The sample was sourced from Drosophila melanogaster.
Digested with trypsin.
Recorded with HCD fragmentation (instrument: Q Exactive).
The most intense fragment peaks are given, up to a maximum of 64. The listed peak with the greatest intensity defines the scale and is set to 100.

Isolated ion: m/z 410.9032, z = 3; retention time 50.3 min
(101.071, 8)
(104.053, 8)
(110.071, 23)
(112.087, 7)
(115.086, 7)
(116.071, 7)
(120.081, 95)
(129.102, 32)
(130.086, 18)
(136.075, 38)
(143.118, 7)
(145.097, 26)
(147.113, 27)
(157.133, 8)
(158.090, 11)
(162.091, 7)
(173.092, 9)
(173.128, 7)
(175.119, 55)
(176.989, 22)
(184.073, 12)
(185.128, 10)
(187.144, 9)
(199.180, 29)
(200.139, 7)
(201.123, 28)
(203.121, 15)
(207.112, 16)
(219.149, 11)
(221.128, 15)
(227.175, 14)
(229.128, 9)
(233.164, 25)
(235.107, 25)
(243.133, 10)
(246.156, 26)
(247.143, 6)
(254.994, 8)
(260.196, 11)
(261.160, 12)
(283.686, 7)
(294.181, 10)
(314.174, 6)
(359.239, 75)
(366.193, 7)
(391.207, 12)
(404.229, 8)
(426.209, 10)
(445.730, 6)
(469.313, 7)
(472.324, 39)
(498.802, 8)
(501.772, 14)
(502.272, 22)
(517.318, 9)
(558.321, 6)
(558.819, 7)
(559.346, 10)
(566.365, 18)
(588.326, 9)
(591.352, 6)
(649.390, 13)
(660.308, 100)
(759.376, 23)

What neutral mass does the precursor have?
1229.688 Da = 3 × (m/z − 1.00728).

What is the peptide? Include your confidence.
SFRPGDVILAR
P(correct): 99%
Other candidates: none in contention

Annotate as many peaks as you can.
112.09 → imm(R-NH3)
120.08 → imm(F)
157.13 → LA-CO internal
158.09 → y1-NH3
175.12 → y1
185.13 → LA internal
199.18 → IL-CO internal
207.11 → a2
227.18 → IL internal
229.13 → y2-NH3
235.11 → b2
246.16 → y2
359.24 → y3
391.21 → b3
426.21 → RPGD internal
472.32 → y4
498.80 → y9^2+
660.31 → b6
759.38 → b7